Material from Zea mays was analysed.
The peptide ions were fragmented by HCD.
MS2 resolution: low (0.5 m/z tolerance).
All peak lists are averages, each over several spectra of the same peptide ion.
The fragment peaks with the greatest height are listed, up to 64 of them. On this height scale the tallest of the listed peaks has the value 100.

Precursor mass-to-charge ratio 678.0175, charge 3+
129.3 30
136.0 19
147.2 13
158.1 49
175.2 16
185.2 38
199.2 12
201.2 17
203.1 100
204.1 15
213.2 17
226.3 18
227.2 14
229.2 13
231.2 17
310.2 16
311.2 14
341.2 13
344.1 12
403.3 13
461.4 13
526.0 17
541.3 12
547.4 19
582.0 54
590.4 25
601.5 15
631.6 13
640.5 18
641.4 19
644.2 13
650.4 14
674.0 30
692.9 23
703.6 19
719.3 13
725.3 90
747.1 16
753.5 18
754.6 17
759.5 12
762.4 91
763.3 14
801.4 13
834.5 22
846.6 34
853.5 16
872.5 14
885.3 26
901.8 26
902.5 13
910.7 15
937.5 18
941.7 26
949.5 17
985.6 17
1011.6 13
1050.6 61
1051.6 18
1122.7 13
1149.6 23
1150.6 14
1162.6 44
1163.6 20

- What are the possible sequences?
  VLQAQDDLVTDMLESARK (confident, 99%)

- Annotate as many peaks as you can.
    1050.6 y9
  185.2 a2
  846.6 y15^2
  590.4 y5
  1149.6 y10
  834.5 y7
  1051.6 y9 13C
  526.0 y9^2
  231.2 y4^2
  213.2 b2
  949.5 y8
  747.1 y13^2
  910.7 y16^2
  1150.6 y10 13C
  147.2 y1
  461.4 y4
  341.2 b3

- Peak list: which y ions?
  y1, y4, y5, y7, y8, y9, y10, y13, y15 and y16.

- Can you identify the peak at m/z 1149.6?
  For m/z 1149.6, the assignment is y10: the last 10 residues (VTDMLESARK), charge 1+.